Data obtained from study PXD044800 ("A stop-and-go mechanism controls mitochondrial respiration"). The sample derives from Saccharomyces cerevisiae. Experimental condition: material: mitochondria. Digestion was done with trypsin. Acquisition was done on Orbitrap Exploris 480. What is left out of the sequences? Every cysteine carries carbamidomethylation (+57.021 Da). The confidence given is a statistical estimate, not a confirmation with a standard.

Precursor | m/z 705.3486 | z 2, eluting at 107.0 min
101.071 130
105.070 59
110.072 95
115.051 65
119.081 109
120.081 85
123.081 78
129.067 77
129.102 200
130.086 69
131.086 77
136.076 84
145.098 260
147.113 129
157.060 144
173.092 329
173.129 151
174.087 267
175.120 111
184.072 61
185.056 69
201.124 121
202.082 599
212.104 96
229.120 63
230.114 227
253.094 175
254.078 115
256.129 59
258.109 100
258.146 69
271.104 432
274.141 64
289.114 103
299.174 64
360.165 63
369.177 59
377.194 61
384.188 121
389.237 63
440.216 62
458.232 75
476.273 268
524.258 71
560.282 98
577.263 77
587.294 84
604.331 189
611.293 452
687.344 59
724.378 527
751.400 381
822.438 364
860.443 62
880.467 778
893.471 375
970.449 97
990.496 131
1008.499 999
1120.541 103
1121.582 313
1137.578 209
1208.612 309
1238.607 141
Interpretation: NSSIDAAFQSLQ(+0.98)K (almost certain, 98%)
Chemical formula: C60H96N16O23; Calculated mass: 1408.6834 Da; Species: Saccharomyces cerevisiae; Observed mass: 1408.683 Da; Residues the ladder does not order: N1-S2, L11-Q12
Fragment matches:
m/z 1008.499: y9
m/z 202.082: b2
m/z 271.104: b3-H2O
m/z 751.400: y6
m/z 893.471: y8
m/z 822.438: y7
m/z 1121.582: y10
m/z 1208.612: y11
m/z 476.273: y4
m/z 174.087: a2
m/z 129.102: y1-H2O
m/z 604.331: y5
m/z 173.129: SI-CO internal
m/z 990.496: y9-H2O
m/z 101.071: imm. Q
m/z 147.113: y1
m/z 201.124: SI internal
m/z 384.188: b4-H2O
m/z 289.114: b3
m/z 258.109: DAA internal
m/z 120.081: imm. F
m/z 130.086: y1-NH3
m/z 258.146: y2-H2O
m/z 185.056: b2-NH3
m/z 389.237: y3
m/z 229.120: ID internal
m/z 184.072: b2-H2O